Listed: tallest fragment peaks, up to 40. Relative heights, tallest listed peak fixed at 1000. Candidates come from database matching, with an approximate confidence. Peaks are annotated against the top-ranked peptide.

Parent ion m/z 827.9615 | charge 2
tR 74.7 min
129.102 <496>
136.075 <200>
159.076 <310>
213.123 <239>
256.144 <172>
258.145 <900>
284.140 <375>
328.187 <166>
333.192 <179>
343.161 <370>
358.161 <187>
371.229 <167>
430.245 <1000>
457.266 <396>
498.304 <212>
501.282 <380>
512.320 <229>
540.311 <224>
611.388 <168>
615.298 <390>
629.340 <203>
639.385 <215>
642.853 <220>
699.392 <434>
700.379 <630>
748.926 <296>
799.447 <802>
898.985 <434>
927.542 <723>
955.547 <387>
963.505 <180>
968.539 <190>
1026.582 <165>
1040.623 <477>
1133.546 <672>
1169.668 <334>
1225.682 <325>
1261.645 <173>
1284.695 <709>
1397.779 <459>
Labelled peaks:
ion	m/z
y2 +WK	333.192
y3 +P	430.245
y4 +A	501.282
y5 +Q	629.340
y6 +A	700.379
y7 +V	799.447
y8 +K	927.542
y9 +L	1040.623
y10 +E	1169.668
y11 +D	1284.695
y11++	642.853
y12 +L	1397.779
y12++	699.392
y13++ +V	748.926
b2 +SA	159.076
b3 +V	258.145
b4 +L	371.229
b6 +DE	615.298
b9 +LKV	955.547
b10 +A	1026.582
b12 +QA	1225.682
y1-H2O	129.102
int(PW-CO)	256.144
int(PW)	284.140
int(VLD)	328.187
int(LDE)	358.161
Possible peptides:
* SAVLDELKVAQAPWK	near certain, 99%
Mods: none
Formula: C76H123N19O22
Mass error: -0.3 ppm
Cleavages seen: 12 of 14

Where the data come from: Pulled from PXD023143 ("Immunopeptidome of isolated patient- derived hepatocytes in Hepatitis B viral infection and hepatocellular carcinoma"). Species sampled: Homo sapiens. Recorded for this sample: extract: HLA-I bound peptides (immunoprecipitation). The samples were not digested with a protease. MS2 spectra: HCD, acquired on Orbitrap Fusion Lumos.